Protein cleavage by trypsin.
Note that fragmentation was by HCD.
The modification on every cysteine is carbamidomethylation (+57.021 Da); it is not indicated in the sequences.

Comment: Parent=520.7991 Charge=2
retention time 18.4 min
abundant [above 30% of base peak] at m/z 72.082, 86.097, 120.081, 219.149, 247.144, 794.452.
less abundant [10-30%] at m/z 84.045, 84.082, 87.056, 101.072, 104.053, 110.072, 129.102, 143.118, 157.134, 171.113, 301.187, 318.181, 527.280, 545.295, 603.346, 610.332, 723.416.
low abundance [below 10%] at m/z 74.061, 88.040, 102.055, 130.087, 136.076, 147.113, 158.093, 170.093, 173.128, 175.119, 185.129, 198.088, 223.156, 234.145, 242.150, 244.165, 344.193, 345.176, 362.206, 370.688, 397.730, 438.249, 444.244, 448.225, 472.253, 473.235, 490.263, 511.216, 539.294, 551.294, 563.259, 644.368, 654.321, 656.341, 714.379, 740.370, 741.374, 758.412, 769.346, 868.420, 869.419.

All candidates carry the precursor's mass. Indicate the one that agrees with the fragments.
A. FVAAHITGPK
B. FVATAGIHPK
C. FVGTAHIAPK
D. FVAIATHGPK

D.

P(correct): 99%
Fragment ions: y1 (147.113), y2 (244.165), y3 (301.187), y4 (438.249), y5 (539.294), y6 (610.332), y7 (723.416), y8 (794.452), y8++ (397.730), b2 (247.144), b3 (318.181), b6 (603.346), y1-H2O (129.102), y1-NH3 (130.087), a2 (219.149), internal VA-CO (143.118), internal AI-CO (157.134), internal VA (171.113), internal AI (185.129), imm V (72.082), imm T (74.061), imm K-NH3 (84.082), imm L/I (86.097), imm H (110.072), imm F (120.081)
Apparently also in the isolation window: KSEVTVNAQLQQSK, 3+, precursor 520.62. Ions: y2 (234.145), b3 (345.176), y3 (362.206), b4 (444.244), y4 (490.263), b5 (545.295)